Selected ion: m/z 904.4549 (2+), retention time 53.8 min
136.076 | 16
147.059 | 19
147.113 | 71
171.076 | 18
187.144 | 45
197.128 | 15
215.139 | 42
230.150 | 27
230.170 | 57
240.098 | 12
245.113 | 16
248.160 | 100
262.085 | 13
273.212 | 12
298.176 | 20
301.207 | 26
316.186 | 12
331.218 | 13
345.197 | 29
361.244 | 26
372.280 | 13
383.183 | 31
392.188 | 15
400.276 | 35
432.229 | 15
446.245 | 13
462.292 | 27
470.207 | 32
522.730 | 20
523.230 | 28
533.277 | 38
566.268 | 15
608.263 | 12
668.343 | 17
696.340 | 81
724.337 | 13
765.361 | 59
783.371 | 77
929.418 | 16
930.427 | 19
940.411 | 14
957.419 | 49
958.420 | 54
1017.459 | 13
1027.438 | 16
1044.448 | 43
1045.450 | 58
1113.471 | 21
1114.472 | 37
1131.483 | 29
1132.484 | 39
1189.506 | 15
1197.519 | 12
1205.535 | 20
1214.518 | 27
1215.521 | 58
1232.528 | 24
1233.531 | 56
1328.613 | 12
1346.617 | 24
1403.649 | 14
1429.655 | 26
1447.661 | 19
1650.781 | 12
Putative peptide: (tmt)-SEAPESVVVDYNNR, 60%
Precursor neutral mass: 1806.895 Da
Fragment assignments: 230.170 (tag ion), 533.277 (y9^2+), 136.076 (Imm-Y), 566.268 (y4), 446.245 (b2)

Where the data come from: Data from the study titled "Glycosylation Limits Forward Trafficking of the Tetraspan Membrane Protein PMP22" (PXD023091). In terms of species, the sample is from Homo sapiens. Sample conditions: strain: HEK293; material: cell lysate; treatment: anti-myc co-immunoprecipitation (PMP22 bait); extract: anti-myc immunoprecipitate; method: TMT 6-plex, MudPIT LC-MS/MS. For digestion, trypsin was used. The fragments were produced by HCD.